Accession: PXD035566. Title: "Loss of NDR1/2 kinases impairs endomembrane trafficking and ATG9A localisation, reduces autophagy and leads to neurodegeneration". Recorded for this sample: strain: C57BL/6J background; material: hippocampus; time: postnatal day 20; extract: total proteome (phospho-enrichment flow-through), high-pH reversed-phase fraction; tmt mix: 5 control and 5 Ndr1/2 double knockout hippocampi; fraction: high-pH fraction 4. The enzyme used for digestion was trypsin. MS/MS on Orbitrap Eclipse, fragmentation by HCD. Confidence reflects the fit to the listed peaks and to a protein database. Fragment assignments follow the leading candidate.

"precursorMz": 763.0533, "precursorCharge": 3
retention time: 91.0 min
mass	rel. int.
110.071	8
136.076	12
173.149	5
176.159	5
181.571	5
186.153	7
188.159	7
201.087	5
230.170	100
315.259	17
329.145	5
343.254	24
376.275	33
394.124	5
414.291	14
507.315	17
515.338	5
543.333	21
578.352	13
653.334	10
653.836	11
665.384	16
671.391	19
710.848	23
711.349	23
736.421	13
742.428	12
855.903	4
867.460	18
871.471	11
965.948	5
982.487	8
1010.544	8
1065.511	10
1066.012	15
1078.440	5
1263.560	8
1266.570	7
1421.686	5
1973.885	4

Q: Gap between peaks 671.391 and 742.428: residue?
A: Measured gap 71.037 versus residue mass 71.037: a match to alanine (A).

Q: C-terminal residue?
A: It is lysine (K).

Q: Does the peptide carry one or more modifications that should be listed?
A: Yes. Reportable: a TMT 6/10/11-plex tag on the N-terminus and a TMT 6/10/11-plex tag on K16.

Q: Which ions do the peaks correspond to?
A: 230.170 = tag ion, 376.275 = y1, 343.254 = b1, 711.349 = b10^2 M+1, 710.848 = b10^2, 543.333 = b3, 671.391 = b4, 867.460 = y6, 507.315 = y2, 315.259 = a1, 665.384 = y4, 414.291 = b2, 578.352 = y3, 736.421 = y5, 742.428 = b5, 136.076 = imm Y, 653.836 = b9^2 M+1, 871.471 = b6, 653.334 = b9^2, 982.487 = y7, 1010.544 = b7-NH3, 394.124 = internal YDD, 201.087 = internal AE, 515.338 = a3, 329.145 = internal AEQ

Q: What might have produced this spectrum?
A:
#1 [TMT6plex]-LAEQAERYDDMASAMK[TMT6plex]	near certain, 99%

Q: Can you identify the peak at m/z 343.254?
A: The identity of the m/z 343.254 peak is b1: the first residue (L), charge 1+.

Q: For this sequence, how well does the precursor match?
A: The theoretical value, m/z 763.0536, yields a relative error of -0.4 ppm.

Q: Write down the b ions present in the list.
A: b1, b2, b3, b4, b5, b6, b9 and b10.